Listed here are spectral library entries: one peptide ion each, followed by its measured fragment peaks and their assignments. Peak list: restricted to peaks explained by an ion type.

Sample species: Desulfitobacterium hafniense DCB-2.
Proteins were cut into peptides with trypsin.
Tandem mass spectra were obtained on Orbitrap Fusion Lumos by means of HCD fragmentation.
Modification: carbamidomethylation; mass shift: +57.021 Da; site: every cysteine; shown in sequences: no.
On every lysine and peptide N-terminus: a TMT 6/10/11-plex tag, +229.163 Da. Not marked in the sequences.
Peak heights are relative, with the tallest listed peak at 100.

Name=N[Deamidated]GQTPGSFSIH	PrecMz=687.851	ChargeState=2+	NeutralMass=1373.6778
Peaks
(110.072, 44%) "imm. H"
(120.081, 18%) "imm. F"
(155.082, 5%) "int PG"
(156.077, 100%) "y1"
(224.104, 6%) "int PGS-H2O"
(230.171, 15%) "cleaved tag"
(235.109, 2%) "int SF"
(242.115, 7%) "int PGS"
(269.162, 9%) "y2"
(345.203, 24%) "b1"
(356.194, 4%) "y3"
(402.221, 3%) "b2"
(476.217, 3%) "int PGSFS"
(502.288, 5%) "a3"
(530.283, 14%) "b3"
(603.337, 12%) "a4"
(613.321, 11%) "b4-H2O"
(631.332, 35%) "b4"
(744.372, 4%) "y7"
(757.412, 2%) "a6"
(785.408, 9%) "b6"
(844.444, 6%) "a7"
(854.430, 12%) "b7-H2O"
(872.440, 16%) "b7"
(991.515, 6%) "a8"
(1001.502, 2%) "b8-H2O"
(1019.511, 9%) "b8"
(1030.498, 2%) "y10"
(1078.547, 7%) "a9"
(1088.531, 15%) "b9-H2O"
(1106.542, 14%) "b9"
(1219.625, 3%) "b10"
Est. probability: 99%

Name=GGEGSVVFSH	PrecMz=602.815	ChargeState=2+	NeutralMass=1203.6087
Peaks
(110.072, 39%) "imm. H"
(120.082, 23%) "imm. F"
(156.078, 96%) "y1"
(207.114, 1%) "int FS-CO"
(219.151, 2%) "int VF-CO"
(225.100, 28%) "y2-H2O"
(230.172, 9%) "cleaved tag"
(235.109, 2%) "int FS"
(243.111, 44%) "y2"
(247.146, 1%) "int VF"
(259.199, 1%) "a1"
(287.194, 3%) "b1"
(316.221, 1%) "a2"
(344.216, 4%) "b2"
(372.170, 3%) "y3-H2O"
(390.180, 10%) "y3"
(445.265, 5%) "a3"
(473.260, 13%) "b3"
(489.250, 3%) "y4"
(502.287, 1%) "a4"
(530.282, 15%) "b4"
(589.320, 27%) "a5"
(599.304, 18%) "b5-H2O"
(617.314, 91%) "b5"
(688.388, 50%) "a6"
(698.373, 10%) "b6-H2O"
(716.384, 100%) "b6"
(787.458, 12%) "a7"
(797.443, 1%) "b7-H2O"
(815.453, 58%) "b7"
(934.527, 8%) "a8"
(962.522, 15%) "b8"
(1021.560, 4%) "a9"
(1031.544, 4%) "b9-H2O"
(1049.555, 5%) "b9"
Est. probability: 99%

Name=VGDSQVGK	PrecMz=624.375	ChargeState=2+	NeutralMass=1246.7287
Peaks
(216.098, 4%) "int SQ"
(230.171, 100%) "cleaved tag"
(301.245, 21%) "a1"
(329.240, 17%) "b1"
(376.278, 17%) "y1"
(386.262, 5%) "b2"
(388.147, 2%) "int GDSQ"
(433.300, 31%) "y2"
(501.290, 51%) "b3"
(532.369, 17%) "y3"
(560.330, 2%) "a4"
(588.322, 10%) "b4"
(615.865, 4%) "precursor-NH3²⁺"
(643.401, 3%) "y4-NH3"
(660.426, 6%) "y4"
(688.387, 8%) "a5"
(698.372, 3%) "b5-H2O"
(716.382, 24%) "b5"
(747.461, 26%) "y5"
(787.456, 7%) "a6"
(815.451, 14%) "b6"
(862.488, 4%) "y6"
(872.472, 6%) "b7"
(919.510, 25%) "y7"
Est. probability: 99%

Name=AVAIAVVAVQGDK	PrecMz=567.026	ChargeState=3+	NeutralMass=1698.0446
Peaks
(101.071, 2%) "imm. Q"
(143.118, 8%) "int VA-CO"
(171.113, 6%) "int VA"
(171.150, 1%) "int VV-CO"
(199.145, 3%) "int VV"
(228.135, 3%) "int VQ"
(230.171, 18%) "cleaved tag"
(246.156, 1%) "y2²⁺"
(270.183, 2%) "int AVV"
(273.213, 1%) "a1"
(301.209, 5%) "b1"
(329.691, 10%) "y4-H2O²⁺"
(372.283, 2%) "a2"
(376.277, 36%) "y1"
(400.278, 9%) "b2"
(471.315, 24%) "b3"
(491.305, 10%) "y2"
(548.327, 56%) "y3"
(556.405, 3%) "a4"
(584.400, 36%) "b4"
(627.443, 2%) "a5"
(655.437, 100%) "b5"
(658.375, 5%) "y4-H2O"
(659.360, 15%) "y4-NH3"
(676.386, 29%) "y4"
(726.511, 3%) "a6"
(754.506, 78%) "b6"
(775.455, 12%) "y5"
(829.470, 1%) "y6-NH3"
(846.492, 9%) "y6"
(853.574, 13%) "b7"
(924.612, 7%) "b8"
(945.560, 2%) "y7"
Est. probability: 99%